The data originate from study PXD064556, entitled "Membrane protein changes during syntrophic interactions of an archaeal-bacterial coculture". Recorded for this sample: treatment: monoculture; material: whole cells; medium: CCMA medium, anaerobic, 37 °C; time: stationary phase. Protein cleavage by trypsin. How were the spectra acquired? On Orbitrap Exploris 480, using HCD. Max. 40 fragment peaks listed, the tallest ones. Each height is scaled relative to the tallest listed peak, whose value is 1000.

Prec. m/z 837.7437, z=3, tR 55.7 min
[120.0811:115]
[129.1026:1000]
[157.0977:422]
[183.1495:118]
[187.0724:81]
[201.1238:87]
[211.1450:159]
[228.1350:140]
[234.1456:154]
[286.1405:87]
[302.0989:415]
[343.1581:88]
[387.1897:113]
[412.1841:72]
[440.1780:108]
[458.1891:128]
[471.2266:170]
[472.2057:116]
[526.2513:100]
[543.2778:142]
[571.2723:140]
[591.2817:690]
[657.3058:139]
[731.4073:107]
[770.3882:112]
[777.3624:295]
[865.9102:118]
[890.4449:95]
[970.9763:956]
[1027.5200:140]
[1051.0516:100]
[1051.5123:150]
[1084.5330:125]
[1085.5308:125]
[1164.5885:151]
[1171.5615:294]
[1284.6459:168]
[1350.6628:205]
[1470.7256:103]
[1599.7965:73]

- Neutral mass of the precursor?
  Computed: 2510.209 Da. Method: (m/z − 1.00728) × 3.

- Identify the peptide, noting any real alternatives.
  GVADDIPLMEWLSGHIWPMESK
Conf.: 99%

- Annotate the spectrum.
  234.1456 -> y2; 591.2817 -> y5; 777.3624 -> y6; 890.4449 -> y7; 1084.5330 -> y9; 1171.5615 -> y10; 1284.6459 -> y11; 1470.7256 -> y12; 865.9102 -> y14++; 970.9763 -> y16++; 157.0977 -> b2; 228.1350 -> b3; 343.1581 -> b4; 458.1891 -> b5; 571.2723 -> b6; 440.1780 -> b5-H2O; 129.1026 -> a2; 543.2778 -> a6; 183.1495 -> internal IP-CO; 187.0724 -> internal AD; 201.1238 -> internal LS; 211.1450 -> internal IP; 286.1405 -> internal VAD; 302.0989 -> internal ADD; 471.2266 -> internal PLME; 657.3058 -> internal PLMEW; 770.3882 -> internal PLMEWL; 1085.5308 -> y9 isotope

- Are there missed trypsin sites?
  No site was missed.

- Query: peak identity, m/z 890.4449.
  Identity of m/z 890.4449: y7 - the last 7 residues (IWPMESK), charge 1+.